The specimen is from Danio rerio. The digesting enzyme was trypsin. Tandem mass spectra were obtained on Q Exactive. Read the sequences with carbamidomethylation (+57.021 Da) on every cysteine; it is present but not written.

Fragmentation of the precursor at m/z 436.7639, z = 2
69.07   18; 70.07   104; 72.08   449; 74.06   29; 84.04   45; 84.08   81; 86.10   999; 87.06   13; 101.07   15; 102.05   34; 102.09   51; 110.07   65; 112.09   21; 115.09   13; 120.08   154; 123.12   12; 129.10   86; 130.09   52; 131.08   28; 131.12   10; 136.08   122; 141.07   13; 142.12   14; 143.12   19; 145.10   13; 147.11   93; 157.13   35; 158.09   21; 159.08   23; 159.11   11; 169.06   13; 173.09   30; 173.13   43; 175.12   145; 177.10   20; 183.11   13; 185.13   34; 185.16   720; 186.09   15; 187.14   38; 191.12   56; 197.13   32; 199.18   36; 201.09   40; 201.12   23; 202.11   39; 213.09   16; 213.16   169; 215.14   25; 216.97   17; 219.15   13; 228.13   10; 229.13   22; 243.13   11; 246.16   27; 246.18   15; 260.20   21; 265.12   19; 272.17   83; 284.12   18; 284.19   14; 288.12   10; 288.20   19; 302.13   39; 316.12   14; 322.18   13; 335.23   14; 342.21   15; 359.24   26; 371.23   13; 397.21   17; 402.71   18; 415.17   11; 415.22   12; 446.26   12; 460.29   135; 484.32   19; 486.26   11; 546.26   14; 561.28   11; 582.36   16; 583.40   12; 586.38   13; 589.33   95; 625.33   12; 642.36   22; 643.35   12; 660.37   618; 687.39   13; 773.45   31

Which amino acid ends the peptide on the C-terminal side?
Arginine, R.

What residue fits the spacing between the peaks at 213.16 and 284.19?
The separation is 71.03, consistent with alanine (A) at residue mass 71.04.

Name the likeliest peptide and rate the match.
* VIAETLAR, probability 99%

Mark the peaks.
{"175.12": "y1", "246.16": "y2", "359.24": "y3", "460.29": "y4", "589.33": "y5", "660.37": "y6", "773.45": "y7", "213.16": "b2", "284.19": "b3", "158.09": "y1-17", "229.13": "y2-17", "342.21": "y3-17", "642.36": "y6-18", "185.16": "a2", "157.13": "IA-28 internal", "173.09": "AE-28 internal", "185.13": "IA internal", "187.14": "TL-28 internal", "197.13": "TL-18 internal", "201.09": "AE internal", "215.14": "TL internal", "284.12": "AET-18 internal", "302.13": "AET internal", "72.08": "Imm-V", "74.06": "Imm-T", "84.04": "Imm-E-18", "86.10": "Imm-L/I", "102.05": "Imm-E", "112.09": "Imm-R-17"}

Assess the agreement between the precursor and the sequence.
Theory gives m/z 436.7636; the error is then +0.6 ppm.

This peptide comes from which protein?
BOS complex subunit ncln (ncln, Q6NZ07), residues 425 to 432.